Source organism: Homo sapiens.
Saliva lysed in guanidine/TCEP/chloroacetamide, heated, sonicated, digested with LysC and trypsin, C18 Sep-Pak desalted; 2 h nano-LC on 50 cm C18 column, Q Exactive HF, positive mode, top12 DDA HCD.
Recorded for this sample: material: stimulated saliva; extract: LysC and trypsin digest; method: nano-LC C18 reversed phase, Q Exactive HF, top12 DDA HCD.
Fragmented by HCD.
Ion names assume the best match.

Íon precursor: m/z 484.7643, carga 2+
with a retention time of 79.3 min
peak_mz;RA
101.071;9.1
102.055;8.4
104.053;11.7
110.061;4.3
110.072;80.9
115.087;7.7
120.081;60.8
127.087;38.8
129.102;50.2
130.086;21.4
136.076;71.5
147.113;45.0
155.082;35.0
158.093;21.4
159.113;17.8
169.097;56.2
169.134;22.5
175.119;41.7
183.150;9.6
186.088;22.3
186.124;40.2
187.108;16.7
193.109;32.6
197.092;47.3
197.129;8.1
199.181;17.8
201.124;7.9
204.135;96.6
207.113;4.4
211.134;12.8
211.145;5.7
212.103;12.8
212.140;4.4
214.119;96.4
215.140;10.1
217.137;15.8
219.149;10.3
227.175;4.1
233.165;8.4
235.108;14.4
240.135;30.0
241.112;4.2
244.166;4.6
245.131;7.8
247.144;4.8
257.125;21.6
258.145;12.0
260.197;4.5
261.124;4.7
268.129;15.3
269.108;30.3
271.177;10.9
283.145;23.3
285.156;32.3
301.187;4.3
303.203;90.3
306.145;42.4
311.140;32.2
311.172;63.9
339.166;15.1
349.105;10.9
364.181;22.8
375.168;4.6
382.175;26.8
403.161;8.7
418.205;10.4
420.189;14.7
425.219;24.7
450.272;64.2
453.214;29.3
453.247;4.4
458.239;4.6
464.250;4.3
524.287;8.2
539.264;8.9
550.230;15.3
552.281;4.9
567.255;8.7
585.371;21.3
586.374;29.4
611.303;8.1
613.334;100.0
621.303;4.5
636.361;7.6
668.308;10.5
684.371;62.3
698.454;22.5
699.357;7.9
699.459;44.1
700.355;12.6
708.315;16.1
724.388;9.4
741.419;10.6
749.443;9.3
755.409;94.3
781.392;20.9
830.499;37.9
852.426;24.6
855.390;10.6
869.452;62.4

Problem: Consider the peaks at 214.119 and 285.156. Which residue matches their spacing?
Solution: Difference 71.037, in line with alanine (A) (residue mass 71.037).

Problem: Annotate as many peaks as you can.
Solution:
y1: 147.113
y2: 204.135
y3: 303.203
y4: 450.272
y5: 613.334
y6: 684.371
y7: 755.409
y8: 869.452
b2: 214.119
b3: 285.156
y1-H2O: 129.102
y1-NH3: 130.086
y2-NH3: 187.108
y8-NH3: 852.426
b2-NH3: 197.092
b3-NH3: 268.129
b4-NH3: 339.166
a2: 186.124
internal NA-CO: 158.093
internal NA: 186.088
internal AY-CO: 207.113
internal FV-CO: 219.149
internal AY: 235.108
internal FV: 247.144
internal NAA: 257.125
internal YF-CO: 283.145
internal AAY: 306.145
internal YF: 311.140
internal AYF: 382.175
internal NAAY: 420.189
internal AAYF: 453.214
immonium F: 120.081
immonium Y: 136.076

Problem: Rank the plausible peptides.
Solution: VNAAYFVGK (prob. 99%)

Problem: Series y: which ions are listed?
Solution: y1, y2, y3, y4, y5, y6, y7 and y8.

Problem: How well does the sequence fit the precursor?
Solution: We calculate m/z 484.7636, so the error is +1.4 ppm.

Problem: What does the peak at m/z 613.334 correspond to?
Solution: The peak at m/z 613.334 comes from y5, that is, the last 5 residues (YFVGK), charge 1+.